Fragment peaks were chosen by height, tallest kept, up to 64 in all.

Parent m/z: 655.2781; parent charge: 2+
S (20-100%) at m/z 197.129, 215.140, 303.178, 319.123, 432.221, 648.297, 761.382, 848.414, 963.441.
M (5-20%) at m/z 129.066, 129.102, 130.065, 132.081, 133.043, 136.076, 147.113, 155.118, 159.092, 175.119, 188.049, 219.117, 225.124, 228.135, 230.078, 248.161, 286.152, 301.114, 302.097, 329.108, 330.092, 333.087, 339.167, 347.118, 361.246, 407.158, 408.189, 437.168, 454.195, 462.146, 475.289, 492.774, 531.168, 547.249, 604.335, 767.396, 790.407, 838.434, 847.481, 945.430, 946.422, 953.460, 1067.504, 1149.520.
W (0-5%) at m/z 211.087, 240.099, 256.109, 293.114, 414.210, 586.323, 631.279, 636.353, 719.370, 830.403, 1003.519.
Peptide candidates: {"C[Carbamidomethyl]WDSLTDEQR": 0.99}
Chemical formula: C53H80N16O21S
Bond coverage: 9 of 9
Precursor neutral mass: 1308.542 Da
Order not shown by the fragments: none
Fragment ions:
175.12 → y1+
303.18 → y2+
432.22 → y3+
547.25 → y4+
648.30 → y5+
761.38 → y6+
848.41 → y7+
963.44 → y8+
1149.52 → y9+
347.12 → b2+
462.15 → b3+
286.15 → y2-NH3+
414.21 → y3-H2O+
830.40 → y7-H2O+
945.43 → y8-H2O+
946.42 → y8-NH3+
329.11 → b2-H2O+
531.17 → b4-H2O+
133.04 → a1+
319.12 → a2+
197.13 → LT-H2O internal
215.14 → LT internal
159.09 → Imm-W
Another precursor seems to contribute: EINDAYENLTK, 2+, precursor 655.32. Ions: y1+ 147.11, y2+ 248.16, y3+ 361.25, y4+ 475.29, y5+ 604.34, y6+ 767.40, y7+ 838.43, y8+ 953.46, y9+ 1067.50

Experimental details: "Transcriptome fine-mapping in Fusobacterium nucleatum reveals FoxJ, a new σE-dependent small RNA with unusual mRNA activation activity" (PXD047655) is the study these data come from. This one is from Fusobacterium nucleatum subsp. nucleatum ATCC 23726. Sample conditions: strain: ATCC 23726; material: cells; genome: NZ_CP028109.1. Proteins were digested with trypsin. Fragmentation by HCD; spectra measured on Orbitrap Fusion.